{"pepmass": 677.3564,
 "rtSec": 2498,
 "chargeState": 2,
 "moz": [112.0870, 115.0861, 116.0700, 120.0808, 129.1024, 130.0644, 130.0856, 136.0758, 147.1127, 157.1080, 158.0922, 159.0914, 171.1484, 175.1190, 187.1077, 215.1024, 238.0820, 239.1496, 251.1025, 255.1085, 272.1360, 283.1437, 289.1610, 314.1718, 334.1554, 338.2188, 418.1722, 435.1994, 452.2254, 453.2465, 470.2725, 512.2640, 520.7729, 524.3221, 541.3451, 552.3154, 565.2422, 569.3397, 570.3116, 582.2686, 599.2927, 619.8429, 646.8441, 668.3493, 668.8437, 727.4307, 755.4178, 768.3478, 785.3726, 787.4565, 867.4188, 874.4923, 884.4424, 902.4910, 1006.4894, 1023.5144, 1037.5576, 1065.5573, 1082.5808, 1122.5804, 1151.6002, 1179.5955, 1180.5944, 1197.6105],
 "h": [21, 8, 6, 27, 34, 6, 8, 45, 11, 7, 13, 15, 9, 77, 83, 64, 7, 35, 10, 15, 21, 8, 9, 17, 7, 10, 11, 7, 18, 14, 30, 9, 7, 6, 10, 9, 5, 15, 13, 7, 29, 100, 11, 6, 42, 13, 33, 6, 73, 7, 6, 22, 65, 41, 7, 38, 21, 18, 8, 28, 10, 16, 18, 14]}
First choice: DVVRVWFYNR
Estimated confidence: almost certain
Mods: none
Molecular formula: C64H92N18O15
Monoisotopic mass: 1352.6990 Da
Mass error: -0.5 ppm
Matched intensity: 82%
Bonds covered: 9 of 9
Measured neutral mass: 1352.698 Da
Stretches of unproven order: none
Fragment matches: 112.0870 immonium R-NH3, 120.0808 immonium F, 136.0758 immonium Y, 157.1080 y1-H2O, 158.0922 y1-NH3, 159.0914 immonium W, 175.1190 y1, 187.1077 a2, 215.1024 b2, 272.1360 y2-NH3, 289.1610 y2, 314.1718 b3, 334.1554 internal WF, 435.1994 y3-NH3, 452.2254 y3, 453.2465 b4-NH3, 470.2725 b4, 512.2640 y7-NH3++, 520.7729 y7++, 541.3451 a5, 552.3154 b5-NH3, 569.3397 b5, 570.3116 y8++, 582.2686 y4-NH3, 599.2927 y4, 619.8429 y9++, 668.3493 precursor-H2O++, 668.8437 precursor-NH3++, 755.4178 b6, 768.3478 y5-NH3, 785.3726 y5, 867.4188 y6-NH3, 874.4923 a7, 884.4424 y6, 902.4910 b7, 1023.5144 y7-NH3, 1037.5576 a8, 1065.5573 b8, 1122.5804 y8-NH3, 1151.6002 a9, 1179.5955 b9, 1180.5944 b9 13C

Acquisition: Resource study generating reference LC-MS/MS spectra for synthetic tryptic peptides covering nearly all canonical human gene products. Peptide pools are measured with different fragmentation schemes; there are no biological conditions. Conditions of this sample: run type: standard. The fragments were produced by HCD. Source: synthetic peptides.